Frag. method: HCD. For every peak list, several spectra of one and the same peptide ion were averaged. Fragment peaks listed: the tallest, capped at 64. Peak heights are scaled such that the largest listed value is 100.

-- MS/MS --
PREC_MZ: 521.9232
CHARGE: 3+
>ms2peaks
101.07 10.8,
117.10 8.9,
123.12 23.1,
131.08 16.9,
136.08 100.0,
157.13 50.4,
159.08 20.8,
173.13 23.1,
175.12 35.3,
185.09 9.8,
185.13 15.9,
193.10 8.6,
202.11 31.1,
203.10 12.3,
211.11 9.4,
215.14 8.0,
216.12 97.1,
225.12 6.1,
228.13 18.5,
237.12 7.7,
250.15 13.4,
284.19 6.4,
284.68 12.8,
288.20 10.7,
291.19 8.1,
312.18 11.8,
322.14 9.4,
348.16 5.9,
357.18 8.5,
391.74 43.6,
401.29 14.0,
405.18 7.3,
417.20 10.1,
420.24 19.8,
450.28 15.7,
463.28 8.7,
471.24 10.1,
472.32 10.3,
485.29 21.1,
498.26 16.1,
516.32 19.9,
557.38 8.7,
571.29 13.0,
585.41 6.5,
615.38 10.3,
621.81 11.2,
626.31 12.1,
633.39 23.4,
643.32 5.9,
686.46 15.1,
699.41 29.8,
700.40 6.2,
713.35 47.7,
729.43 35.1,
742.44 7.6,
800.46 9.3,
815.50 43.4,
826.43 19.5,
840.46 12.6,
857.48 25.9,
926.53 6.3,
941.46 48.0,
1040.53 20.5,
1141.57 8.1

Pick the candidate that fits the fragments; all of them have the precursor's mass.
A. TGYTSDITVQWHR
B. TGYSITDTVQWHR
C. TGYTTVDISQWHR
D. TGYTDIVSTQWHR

Answer C: TGYTTVDISQWHR.

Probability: 99%
Interpreted peaks: 101.07 Q immonium | 131.08 a2 | 136.08 Y immonium | 159.08 b2 | 175.12 y1 | 312.18 y2 | 322.14 b3 | 357.18 y5 2+ | 405.18 b4-H2O | 417.20 int. TTVD | 471.24 y7 2+ | 498.26 y3 | 571.29 y9 2+ | 621.81 y10 2+ | 626.31 y4 | 713.35 y5 | 826.43 y6 | 941.46 y7 | 1040.53 y8 | 1141.57 y9